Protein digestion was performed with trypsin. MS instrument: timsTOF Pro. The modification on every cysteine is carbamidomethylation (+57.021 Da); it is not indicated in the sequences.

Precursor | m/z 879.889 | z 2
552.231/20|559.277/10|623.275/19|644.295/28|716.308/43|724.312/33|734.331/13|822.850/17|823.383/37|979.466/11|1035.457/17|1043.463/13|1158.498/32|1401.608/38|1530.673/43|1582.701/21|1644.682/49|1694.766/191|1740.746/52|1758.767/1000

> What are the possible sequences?
IDEDKDGYVTAEEM(+15.99)K
Certainty: very strong, 99%

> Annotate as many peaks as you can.
y4 552.231; y5 623.275; y6 724.312; y7 823.383; y9 1043.463; y10 1158.498; y12 1401.608; y13 1530.673; b6 716.308; b9 1035.457; y9-64 979.466; prec 1758.767